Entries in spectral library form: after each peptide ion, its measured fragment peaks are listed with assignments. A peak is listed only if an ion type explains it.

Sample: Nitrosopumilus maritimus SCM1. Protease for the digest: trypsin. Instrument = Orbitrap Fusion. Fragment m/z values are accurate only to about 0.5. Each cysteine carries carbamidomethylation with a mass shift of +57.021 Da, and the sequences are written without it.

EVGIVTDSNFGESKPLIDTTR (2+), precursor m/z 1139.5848
201.11 92 a2
229.20 62 b2
259.07 62 y2-NH3
268.17 59 b3-H2O
286.13 276 b3
371.30 175 a4
377.28 313 y3
381.25 169 b4-H2O
399.26 228 b4
470.38 58 a5
480.29 66 b5-H2O
492.25 286 y4
493.21 57 y4 isotope
498.33 93 b5
581.38 59 b6-H2O
605.34 77 y5
714.45 122 b7
782.93 209 y14 2+
783.47 150 b8-H2O
815.51 999 y7
816.50 205 y7 isotope
840.47 69 y15 2+
891.06 188 y16 2+
940.57 366 y17 2+
943.63 129 y8
1025.57 278 y19 2+
1030.68 398 y9
1031.62 111 y9 isotope
1044.47 76 b10-H2O
1130.64 561 precursor-H2O 2+
1159.71 90 y10
1216.72 465 y11
1217.64 166 y11 isotope
1231.62 61 b12-NH3
1248.62 66 b12
1363.80 237 y12
1364.86 117 y12 isotope
1463.76 105 b14
1477.84 184 y13
1478.81 78 y13 isotope
1564.87 221 y14
1565.85 135 y14 isotope
1679.90 177 y15
1680.83 105 y15 isotope
1780.98 312 y16
1781.95 216 y16 isotope
1880.00 176 y17
1880.99 145 y17 isotope
1901.98 74 b18
1902.97 69 b18 isotope
Confidence in the match: firm, 99%

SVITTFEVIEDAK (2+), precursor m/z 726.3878
129.05 56 y1-H2O
147.12 77 y1
159.10 687 a2
187.09 720 b2
218.20 123 y2
300.17 215 b3
333.18 177 y3
383.26 88 b4-H2O
401.25 169 b4
444.27 52 y4-H2O
462.27 233 y4
463.27 59 y4 isotope
484.36 105 b5-H2O
517.29 76 y9-H2O 2+
575.39 274 y5
631.38 70 b6-H2O
674.39 224 y6
675.43 98 y6 isotope
760.44 85 b7-H2O
761.46 47 b7-H2O isotope
803.47 313 y7
804.40 173 y7 isotope
859.54 105 b8-H2O
950.55 561 y8
1051.58 645 y9
1052.62 358 y9 isotope
1134.62 42 y10-H2O
1152.61 999 y10
1153.62 564 y10 isotope
1265.72 410 y11
1266.73 219 y11 isotope
Confidence in the match: firm, 99%